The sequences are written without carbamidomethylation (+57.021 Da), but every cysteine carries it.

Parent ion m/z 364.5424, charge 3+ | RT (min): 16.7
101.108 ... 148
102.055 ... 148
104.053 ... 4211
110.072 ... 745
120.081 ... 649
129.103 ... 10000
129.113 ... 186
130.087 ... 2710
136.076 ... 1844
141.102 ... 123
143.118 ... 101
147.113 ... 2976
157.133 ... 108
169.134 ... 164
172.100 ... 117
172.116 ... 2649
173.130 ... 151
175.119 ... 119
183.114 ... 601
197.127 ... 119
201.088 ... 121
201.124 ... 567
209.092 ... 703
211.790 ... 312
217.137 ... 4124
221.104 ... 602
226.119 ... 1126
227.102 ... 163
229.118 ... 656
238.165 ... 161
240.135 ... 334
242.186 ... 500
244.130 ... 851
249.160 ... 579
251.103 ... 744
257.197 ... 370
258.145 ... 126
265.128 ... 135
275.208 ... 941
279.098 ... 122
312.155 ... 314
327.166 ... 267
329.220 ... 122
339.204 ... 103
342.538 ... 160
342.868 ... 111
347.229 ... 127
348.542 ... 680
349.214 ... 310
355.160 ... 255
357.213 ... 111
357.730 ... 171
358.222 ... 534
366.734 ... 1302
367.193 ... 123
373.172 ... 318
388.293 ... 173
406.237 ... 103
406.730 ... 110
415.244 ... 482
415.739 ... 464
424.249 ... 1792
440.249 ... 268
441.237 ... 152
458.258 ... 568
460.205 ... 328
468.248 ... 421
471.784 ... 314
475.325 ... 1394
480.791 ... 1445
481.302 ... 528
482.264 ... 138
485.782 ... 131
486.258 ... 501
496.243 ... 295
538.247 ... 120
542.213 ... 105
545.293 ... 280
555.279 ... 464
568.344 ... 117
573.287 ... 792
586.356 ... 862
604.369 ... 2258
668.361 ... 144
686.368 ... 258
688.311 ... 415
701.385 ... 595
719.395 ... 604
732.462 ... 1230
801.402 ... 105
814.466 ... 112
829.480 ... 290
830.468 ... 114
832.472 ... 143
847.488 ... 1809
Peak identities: y1 +K (147.11), y2 +K (275.21), y3 +L (388.29), y4 +S (475.33), y4^2+ (238.17), y5 +E (604.37), y6 +K (732.46), y6^2+ (366.73), y7 +D (847.49), y7^2+ (424.25), y8^2+ +I (480.79), y1-H2O (129.10), y1-NH3 (130.09), y2-H2O (257.20), y5-H2O (586.36), y6-H2O^2+ (357.73), y6-NH3^2+ (358.22), y7-H2O (829.48), y7-NH3 (830.47), y7-H2O^2+ (415.24), y7-NH3^2+ (415.74), y8-H2O^2+ (471.78), a2 (217.14), internal SL-CO (173.13), internal SL-H2O (183.11), internal SL (201.12), internal ID (229.12), internal KE-H2O (240.14), internal LK (242.19), internal DK (244.13), internal KE (258.15), internal SLK (329.22), internal DKE-H2O (355.16), internal IDK (357.21), internal DKE (373.17), internal KESL (458.26), internal DKES (460.21), internal IDKE (486.26), imm K (101.11), imm E (102.06), imm M (104.05)
First choice: MIDKESLKK
Chance of being right: 0.99
Also possible: none
Mods: none
Theoretical neutral mass: 1090.6056 Da
Backbone bonds with an ion: 8 of 8
Residues whose order the peaks leave open: none

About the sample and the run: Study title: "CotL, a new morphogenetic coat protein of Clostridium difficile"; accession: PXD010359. The sample was obtained from Clostridioides difficile 630. Conditions of this sample: strain: 630; material: spores; extract: total spore proteins, urea 8 M. The protease used was trypsin. The fragmentation method was HCD, and the measurements were made on Q Exactive HF.